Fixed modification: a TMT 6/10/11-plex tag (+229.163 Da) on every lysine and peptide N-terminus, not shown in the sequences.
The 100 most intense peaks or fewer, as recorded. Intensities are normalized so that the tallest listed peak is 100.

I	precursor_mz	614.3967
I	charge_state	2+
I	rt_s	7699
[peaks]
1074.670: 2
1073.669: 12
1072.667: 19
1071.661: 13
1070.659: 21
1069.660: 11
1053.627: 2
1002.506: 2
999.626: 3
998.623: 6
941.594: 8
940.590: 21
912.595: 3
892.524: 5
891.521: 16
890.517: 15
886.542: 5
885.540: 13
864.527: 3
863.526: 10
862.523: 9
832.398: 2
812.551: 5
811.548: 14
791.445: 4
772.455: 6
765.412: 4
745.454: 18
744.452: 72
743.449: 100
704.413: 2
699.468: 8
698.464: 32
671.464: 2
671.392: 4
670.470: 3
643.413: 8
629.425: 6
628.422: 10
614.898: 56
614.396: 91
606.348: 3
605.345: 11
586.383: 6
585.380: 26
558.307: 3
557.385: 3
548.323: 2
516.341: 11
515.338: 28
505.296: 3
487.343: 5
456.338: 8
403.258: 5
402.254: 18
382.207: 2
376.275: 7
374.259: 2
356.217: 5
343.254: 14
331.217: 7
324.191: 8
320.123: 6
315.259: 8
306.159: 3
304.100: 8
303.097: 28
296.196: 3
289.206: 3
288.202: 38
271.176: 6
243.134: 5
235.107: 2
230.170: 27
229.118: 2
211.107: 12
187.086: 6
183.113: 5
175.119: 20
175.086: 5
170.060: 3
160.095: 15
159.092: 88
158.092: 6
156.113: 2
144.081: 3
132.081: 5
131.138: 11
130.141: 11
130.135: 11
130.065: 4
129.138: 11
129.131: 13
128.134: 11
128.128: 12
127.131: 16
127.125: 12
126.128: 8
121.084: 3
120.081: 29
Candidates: {"LLELIELR": 0.99}
Monoisotopic mass: 1226.7801 Da; Precursor error: -1.0 ppm; Intensity explained: 43%
Assigned peaks: 126.128 tag reporter, 127.125 tag reporter, 127.131 tag reporter, 128.128 tag reporter, 128.134 tag reporter, 129.131 tag reporter, 129.138 tag reporter, 130.135 tag reporter, 130.141 tag reporter, 131.138 tag reporter, 158.092 y1-NH3, 175.119 y1, 230.170 whole tag, 271.176 y2-NH3, 288.202 y2, 289.206 y2+i, 315.259 a1, 343.254 b1, 356.217 int(LEL), 456.338 b2, 557.385 a3, 585.380 b3, 586.383 b3+i, 614.396 precursor(2+), 614.898 precursor(2+)+i, 643.413 y5, 670.470 a4, 698.464 b4, 699.468 b4+i, 772.455 y6, 811.548 b5, 812.551 b5+i, 885.540 y7, 886.542 y7+i, 912.595 a6, 940.590 b6, 941.594 b6+i

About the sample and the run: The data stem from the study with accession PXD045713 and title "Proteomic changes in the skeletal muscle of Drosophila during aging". Derived from Drosophila melanogaster. The sample: run type: fraction series; strain: w1118; material: thorax (skeletal muscle), male; mixed conditions: age 1 week and 8 weeks; fraction: 7. The protease here was trypsin. Fragmentation was carried out by HCD, with Orbitrap Fusion as the instrument.